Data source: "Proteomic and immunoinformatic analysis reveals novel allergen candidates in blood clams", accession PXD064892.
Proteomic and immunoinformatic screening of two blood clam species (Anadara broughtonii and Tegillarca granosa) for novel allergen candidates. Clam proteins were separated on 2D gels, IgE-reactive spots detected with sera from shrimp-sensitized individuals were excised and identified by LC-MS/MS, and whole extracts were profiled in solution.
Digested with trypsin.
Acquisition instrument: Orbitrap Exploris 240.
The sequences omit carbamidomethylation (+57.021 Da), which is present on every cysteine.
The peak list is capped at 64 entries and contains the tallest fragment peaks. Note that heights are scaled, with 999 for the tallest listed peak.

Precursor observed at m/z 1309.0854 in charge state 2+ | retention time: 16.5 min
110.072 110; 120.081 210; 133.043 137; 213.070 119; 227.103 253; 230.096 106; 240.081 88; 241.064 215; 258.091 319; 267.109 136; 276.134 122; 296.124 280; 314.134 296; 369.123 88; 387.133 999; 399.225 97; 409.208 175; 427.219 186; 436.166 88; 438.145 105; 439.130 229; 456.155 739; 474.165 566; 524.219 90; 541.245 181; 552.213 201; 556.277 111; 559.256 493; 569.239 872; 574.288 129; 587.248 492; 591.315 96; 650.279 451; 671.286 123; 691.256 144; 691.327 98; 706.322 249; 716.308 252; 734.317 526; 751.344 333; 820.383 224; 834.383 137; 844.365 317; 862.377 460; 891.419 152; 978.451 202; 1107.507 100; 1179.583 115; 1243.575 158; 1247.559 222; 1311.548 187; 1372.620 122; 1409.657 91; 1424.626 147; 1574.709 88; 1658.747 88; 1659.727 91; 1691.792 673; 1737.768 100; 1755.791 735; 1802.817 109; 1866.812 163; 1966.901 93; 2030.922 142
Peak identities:
* 650.279 = y(5)
* 820.383 = y(7)
* 891.419 = y(8)
* 978.451 = y(9)
* 1311.548 = y(12)
* 1424.626 = y(13)
* 1658.747 = y(15)
* 1755.791 = y(16)
* 2030.922 = y(18)
* 258.091 = b(2)
* 387.133 = b(3)
* 474.165 = b(4)
* 587.248 = b(5)
* 734.317 = b(6)
* 862.377 = b(7)
* 1247.559 = y(12)-CH4SO
* 1691.792 = y(16)-CH4SO
* 1737.768 = y(16)-H2O
* 1866.812 = y(17)-NH3
* 240.081 = b(2)-H2O
* 369.123 = b(3)-H2O
* 456.155 = b(4)-H2O
* 569.239 = b(5)-H2O
* 716.308 = b(6)-H2O
* 844.365 = b(7)-H2O
* 133.043 = a(1)
* 230.096 = a(2)
* 559.256 = a(5)
* 706.322 = a(6)
* 834.383 = a(7)
* 227.103 = internal PE
* 267.109 = internal HE
* 276.134 = internal FQ
* 296.124 = internal PES-H2O
* 314.134 = internal PES
* 427.219 = internal PESL
* 574.288 = internal PESLF
* 110.072 = imm H
* 120.081 = imm F
Top hit: CPESLFQPSFLGM(+15.99)ESAGIHETTY
P(correct): 99%
Chemical formula: C115H169N27O39S2
Monoisotopic mass: 2616.1512 Da
Intensity explained: 78%
Bond coverage: 13 of 22
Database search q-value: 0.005
Cleavage: one end was not made by the enzyme
Residues whose order the peaks leave open: C1-P2, S9-F10, G12-E14, G17-I18, H19-Y23